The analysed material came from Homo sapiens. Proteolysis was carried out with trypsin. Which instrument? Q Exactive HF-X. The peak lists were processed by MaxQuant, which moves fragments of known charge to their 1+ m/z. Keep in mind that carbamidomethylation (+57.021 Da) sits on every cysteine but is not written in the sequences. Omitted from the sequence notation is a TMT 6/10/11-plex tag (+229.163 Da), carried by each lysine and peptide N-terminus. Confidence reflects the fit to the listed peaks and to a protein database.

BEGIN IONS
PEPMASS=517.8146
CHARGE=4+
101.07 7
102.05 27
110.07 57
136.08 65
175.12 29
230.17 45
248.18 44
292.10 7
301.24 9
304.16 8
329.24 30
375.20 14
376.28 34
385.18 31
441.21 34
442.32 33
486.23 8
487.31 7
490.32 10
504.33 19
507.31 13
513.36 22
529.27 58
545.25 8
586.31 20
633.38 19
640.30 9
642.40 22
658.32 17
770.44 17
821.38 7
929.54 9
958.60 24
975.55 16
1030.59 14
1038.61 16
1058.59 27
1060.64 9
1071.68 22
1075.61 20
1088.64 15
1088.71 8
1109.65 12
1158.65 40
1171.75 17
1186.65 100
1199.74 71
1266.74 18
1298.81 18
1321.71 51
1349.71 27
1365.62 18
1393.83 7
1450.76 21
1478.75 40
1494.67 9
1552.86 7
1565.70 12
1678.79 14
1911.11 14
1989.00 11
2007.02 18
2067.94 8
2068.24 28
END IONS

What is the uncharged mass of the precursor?
2067.229 Da, obtained as 4 × (m/z − 1.00728).

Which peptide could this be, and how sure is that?
LKEELQVHEQK [99%]

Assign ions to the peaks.
immonium Q = 101.07, immonium E = 102.05, immonium H = 110.07, cleaved tag = 230.17, y1 = 376.28, y2-17 = 487.31, y2 = 504.33, y3 = 633.38, y4 = 770.44, b4 = 958.60, b5 = 1071.68, a6 = 1171.75, b6 = 1199.74, b7 = 1298.81, prec = 2068.24

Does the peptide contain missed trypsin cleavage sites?
1 (after K2).

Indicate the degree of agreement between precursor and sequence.
Error -0.2 ppm vs. calculated m/z 517.8147.